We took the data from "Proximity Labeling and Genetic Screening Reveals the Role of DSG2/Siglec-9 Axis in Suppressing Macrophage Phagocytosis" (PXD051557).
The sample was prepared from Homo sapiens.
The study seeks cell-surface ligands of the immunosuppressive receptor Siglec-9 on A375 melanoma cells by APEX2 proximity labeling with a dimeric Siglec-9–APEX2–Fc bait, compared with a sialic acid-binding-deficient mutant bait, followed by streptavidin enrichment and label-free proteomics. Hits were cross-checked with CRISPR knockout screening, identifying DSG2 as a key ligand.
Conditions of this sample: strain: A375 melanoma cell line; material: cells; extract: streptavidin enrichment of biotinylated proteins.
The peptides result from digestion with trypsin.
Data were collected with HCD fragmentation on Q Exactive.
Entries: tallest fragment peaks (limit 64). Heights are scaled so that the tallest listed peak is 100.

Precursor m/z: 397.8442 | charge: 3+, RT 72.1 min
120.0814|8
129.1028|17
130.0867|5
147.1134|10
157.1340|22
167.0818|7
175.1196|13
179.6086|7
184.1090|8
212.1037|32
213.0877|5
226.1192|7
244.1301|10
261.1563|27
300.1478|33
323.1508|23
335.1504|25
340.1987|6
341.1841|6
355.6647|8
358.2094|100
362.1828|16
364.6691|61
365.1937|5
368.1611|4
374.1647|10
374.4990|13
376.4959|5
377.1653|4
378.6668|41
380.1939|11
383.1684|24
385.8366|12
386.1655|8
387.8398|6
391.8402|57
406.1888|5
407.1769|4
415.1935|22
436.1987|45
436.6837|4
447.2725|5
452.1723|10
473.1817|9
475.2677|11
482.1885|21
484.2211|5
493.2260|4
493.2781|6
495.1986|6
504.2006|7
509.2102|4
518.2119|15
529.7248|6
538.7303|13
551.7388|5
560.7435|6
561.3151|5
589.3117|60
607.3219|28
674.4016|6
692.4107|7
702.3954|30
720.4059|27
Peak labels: imm. F = 120.08, a2 = 157.13, y1 = 175.12, y2 = 335.15, y9 3+ = 374.16, y9 3+ isotope = 374.50, precursor-H2O 3+ = 391.84, y3 = 436.20, y7-NH3 2+ = 452.17, y8-H2O 2+ = 495.20, y8 2+ = 504.20, y9-H2O 2+ = 551.74, y9 2+ = 560.74
Possible sequences:
#1 ALSIGFETC[Carbamidomethyl]R, carrying a calcium ion in place of two protons (+37.947 Da) at an undetermined site: tentative
Observed mass: 1190.511 Da